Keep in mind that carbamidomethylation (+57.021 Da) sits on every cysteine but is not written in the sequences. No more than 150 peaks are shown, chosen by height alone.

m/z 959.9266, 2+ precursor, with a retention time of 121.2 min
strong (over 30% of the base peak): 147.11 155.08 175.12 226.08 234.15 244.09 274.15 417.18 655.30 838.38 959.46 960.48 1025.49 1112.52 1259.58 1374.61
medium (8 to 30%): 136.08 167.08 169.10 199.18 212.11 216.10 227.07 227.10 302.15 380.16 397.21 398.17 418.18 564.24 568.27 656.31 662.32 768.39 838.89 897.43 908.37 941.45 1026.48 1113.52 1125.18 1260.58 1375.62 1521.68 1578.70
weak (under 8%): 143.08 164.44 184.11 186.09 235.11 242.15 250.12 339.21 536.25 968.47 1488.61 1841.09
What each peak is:
417.18 → int PGFD
1112.52 → y11
655.30 → y6
1025.49 → y10
155.08 → int PG
1374.61 → y13
147.11 → y1
244.09 → b2
838.38 → y16 2+
234.15 → y2
226.08 → b2-H2O
897.43 → y8
568.27 → y5
136.08 → immonium Y
838.89 → y16 2+ 13C
380.16 → b4-H2O
768.39 → y7
1113.52 → y11 13C
1375.62 → y13 13C
564.24 → int PGFDF
216.10 → a2
302.15 → int PGF
1521.68 → y14
1578.70 → y15
398.17 → b4
397.21 → y3
418.18 → int PGFD 13C
227.07 → b2-NH3
656.31 → y6 13C
235.11 → int FS
968.47 → y9
Sequence: ENPGFDFSGAEISGNYSK - almost certain, 99%
Mods: none
Calculated monoisotopic mass: 1917.8381 Da
Cleavages seen: 14 of 17
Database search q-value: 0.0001
Order not fixed by the main ion series: E1-N2, D6-F7, G14-N15

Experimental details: The analysed material came from Taeniopygia guttata. The study characterises the germline-restricted chromosome (GRC) of the zebra finch and tests whether GRC-linked gene paralogs are translated. Testes from seven males and ovaries from two females were analysed by gel-fractionated shotgun proteomics, searching for peptides specific to GRC-linked versus autosomal paralogs. Gonads dounced in RIPA buffer, 150 µg protein run on NuPAGE gel, 4 molecular-weight fractions per sample, in-gel trypsin digestion, StageTip desalting; EASY-nLC 1200 C18 215-min gradient, Q Exactive HF Top20 DDA, MaxQuant LFQ. The enzyme used for digestion was trypsin. Fragment ions were generated by HCD.